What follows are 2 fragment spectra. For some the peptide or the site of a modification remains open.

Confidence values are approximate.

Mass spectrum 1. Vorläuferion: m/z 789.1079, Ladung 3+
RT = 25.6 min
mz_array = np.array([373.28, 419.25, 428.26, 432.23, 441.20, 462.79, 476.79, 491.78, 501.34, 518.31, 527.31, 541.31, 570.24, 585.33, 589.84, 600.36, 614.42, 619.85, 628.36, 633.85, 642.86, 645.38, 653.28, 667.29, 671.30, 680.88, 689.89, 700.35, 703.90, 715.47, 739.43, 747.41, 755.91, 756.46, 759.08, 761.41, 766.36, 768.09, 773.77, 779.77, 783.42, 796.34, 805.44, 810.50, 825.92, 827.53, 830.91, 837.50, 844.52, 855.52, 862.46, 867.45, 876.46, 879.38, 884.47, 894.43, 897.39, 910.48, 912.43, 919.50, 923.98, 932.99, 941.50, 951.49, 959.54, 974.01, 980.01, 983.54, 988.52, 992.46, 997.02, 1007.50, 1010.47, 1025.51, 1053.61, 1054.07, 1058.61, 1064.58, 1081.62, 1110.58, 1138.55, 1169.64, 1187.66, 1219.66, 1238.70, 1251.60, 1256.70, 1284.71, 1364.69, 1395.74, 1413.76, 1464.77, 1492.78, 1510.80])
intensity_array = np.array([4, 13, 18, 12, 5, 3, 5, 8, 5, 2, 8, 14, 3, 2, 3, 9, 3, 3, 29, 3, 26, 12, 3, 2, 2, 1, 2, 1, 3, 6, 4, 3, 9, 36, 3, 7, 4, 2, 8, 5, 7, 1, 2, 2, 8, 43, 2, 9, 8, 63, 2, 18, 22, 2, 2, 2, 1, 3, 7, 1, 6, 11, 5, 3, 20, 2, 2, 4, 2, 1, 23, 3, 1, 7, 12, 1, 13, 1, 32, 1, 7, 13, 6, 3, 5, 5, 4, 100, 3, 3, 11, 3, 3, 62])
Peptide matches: {"RFQPVKVPEPT[Formyl]VDETIQILK": "90%"}
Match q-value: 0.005
Fragment assignments: y(3)+ (373.28), b(7)-H2O++ (419.25), b(7)++ (428.26), b(3)+ (432.23), internal-PT[Formyl]VD (441.20), b(8)++ (476.79), y(4)+ (501.34), b(9)++ (541.31), internal-PT[Formyl]VDE (570.24), y(10)-H2O++ (585.33), b(10)++ (589.84), a(5)+ (600.36), y(5)+ (614.42), b(5)+ (628.36), y(11)-H2O++ (633.85), y(11)++ (642.86), internal-PEPT[Formyl]VD (667.29), b(12)++ (703.90), y(6)+ (715.47), b(6)-NH3+ (739.43), y(13)++ (755.91), b(6)+ (756.46), b(13)++ (761.41), parent-NH3+++ (783.42), y(14)++ (805.44), b(14)++ (825.92), a(7)+ (827.53), b(7)-H2O+ (837.50), y(7)+ (844.52), b(7)+ (855.52), b(15)-H2O++ (867.45), b(15)++ (876.46), b(16)-H2O++ (923.98), b(16)++ (932.99), y(8)+ (959.54), b(17)-NH3++ (988.52), b(17)++ (997.02), y(9)+ (1058.61), b(9)-NH3+ (1064.58), b(9)+ (1081.62), y(10)-H2O+ (1169.64), y(10)+ (1187.66), y(11)+ (1284.71), y(12)-H2O+ (1395.74), y(12)+ (1413.76), y(13)-H2O+ (1492.78), y(13)+ (1510.80)

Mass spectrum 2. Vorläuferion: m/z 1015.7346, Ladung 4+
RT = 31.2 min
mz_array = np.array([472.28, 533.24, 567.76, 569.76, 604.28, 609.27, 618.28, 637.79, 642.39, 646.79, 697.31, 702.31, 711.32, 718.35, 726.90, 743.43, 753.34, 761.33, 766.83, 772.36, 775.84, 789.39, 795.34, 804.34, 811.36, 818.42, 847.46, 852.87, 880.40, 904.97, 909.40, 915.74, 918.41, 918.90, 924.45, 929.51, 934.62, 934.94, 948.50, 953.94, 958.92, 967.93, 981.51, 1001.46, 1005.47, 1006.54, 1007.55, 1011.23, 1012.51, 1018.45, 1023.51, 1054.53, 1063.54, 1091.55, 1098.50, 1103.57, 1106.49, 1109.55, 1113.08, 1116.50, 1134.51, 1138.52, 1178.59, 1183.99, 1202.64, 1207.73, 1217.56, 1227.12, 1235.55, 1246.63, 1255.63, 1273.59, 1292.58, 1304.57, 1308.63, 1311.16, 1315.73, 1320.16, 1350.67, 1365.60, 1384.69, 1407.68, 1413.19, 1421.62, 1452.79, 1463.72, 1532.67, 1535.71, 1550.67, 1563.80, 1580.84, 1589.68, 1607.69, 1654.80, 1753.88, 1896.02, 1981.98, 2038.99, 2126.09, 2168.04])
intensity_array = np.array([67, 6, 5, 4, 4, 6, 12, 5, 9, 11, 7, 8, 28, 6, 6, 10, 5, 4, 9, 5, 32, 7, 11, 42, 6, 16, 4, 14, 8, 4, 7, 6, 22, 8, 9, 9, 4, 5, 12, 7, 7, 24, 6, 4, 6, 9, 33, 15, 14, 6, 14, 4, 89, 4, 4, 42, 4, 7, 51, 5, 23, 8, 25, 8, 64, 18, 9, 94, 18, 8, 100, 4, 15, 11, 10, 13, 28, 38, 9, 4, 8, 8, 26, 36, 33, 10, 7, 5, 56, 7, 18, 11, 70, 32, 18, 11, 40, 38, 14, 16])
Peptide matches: {"GKEMSK[Carbamidomethyl]AESETGEEGPMVTESDIQHIVSSWTGIPVEK": "60%", "GK[Carbamidomethyl]EMSKAESETGEEGPMVTESDIQHIVSSWTGIPVEK": "20%", "GKE[Carbamidomethyl]MSKAESETGEEGPMVTESDIQHIVSSWTGIPVEK": "5%"}
Fragment assignments under the best match: y(4)+ (472.28), b(5)+ (533.24), b(10)++ (567.76), b(11)-H2O++ (609.27), b(11)++ (618.28), b(12)-H2O++ (637.79), y(6)+ (642.39), b(12)++ (646.79), b(13)-H2O++ (702.31), b(13)++ (711.32), b(6)+ (718.35), y(13)++ (726.90), y(7)+ (743.43), b(14)-H2O++ (766.83), b(7)-NH3+ (772.36), b(14)++ (775.84), b(7)+ (789.39), b(15)-H2O++ (795.34), b(15)++ (804.34), y(22)+++ (818.42), y(15)++ (847.46), b(16)++ (852.87), y(16)++ (904.97), b(17)-H2O++ (909.40), b(25)+++ (915.74), y(8)+ (929.51), y(17)++ (948.50), b(18)-H2O++ (958.92), b(18)++ (967.93), b(9)+ (1005.47), parent-H2O++++ (1011.23), b(19)++ (1018.45), y(19)-H2O++ (1054.53), y(19)++ (1063.54), y(10)+ (1103.57), b(30)+++ (1106.49), y(20)++ (1113.08), b(10)-H2O+ (1116.50), b(10)+ (1134.51), y(21)++ (1178.59), b(22)++ (1183.99), y(11)+ (1202.64), b(11)-H2O+ (1217.56), y(22)++ (1227.12), b(11)+ (1235.55), y(23)-H2O++ (1246.63), y(23)++ (1255.63), b(12)+ (1292.58), b(24)++ (1304.57), y(24)-H2O++ (1311.16), y(12)+ (1315.73), y(24)++ (1320.16), y(25)++ (1384.69), y(26)++ (1413.19), b(13)+ (1421.62), y(13)+ (1452.79), y(27)++ (1463.72), b(14)-H2O+ (1532.67), b(14)+ (1550.67), y(14)-NH3+ (1563.80), y(14)+ (1580.84), b(15)-H2O+ (1589.68), b(15)+ (1607.69), y(19)+ (2126.09)

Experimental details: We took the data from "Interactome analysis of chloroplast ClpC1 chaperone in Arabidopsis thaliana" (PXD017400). Sample species: Arabidopsis thaliana. Proteins were subjected to digestion with trypsin. Data were collected on Q Exactive.